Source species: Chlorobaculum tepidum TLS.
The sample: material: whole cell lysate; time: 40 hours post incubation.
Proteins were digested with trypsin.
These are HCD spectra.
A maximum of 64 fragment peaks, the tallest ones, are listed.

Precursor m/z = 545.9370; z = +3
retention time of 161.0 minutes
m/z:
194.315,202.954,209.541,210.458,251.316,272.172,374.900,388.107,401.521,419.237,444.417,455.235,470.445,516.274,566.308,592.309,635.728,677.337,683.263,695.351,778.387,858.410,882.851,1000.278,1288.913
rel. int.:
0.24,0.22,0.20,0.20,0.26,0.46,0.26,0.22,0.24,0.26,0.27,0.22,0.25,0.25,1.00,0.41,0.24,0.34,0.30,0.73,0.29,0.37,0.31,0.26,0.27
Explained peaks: 272.172 [y2]; 419.237 [y3]; 566.308 [y4]; 592.309 [b6]; 677.337 [y5-H2O]; 695.351 [y5]; 778.387 [b7]; 858.410 [y6]
Putative peptide: KAGFSTWYEFFPR (99%)
Molecular formula: C81H106N18O19; Precursor mass error: +0.6 ppm; Intensity explained: 48%; Protein: Alpha-1,4-glucan:maltose-1-phosphate maltosyltransferase (glgE, Q8KAR6); Location: 206-218; Taxon: Chlorobaculum tepidum; Observed mass: 1634.789 Da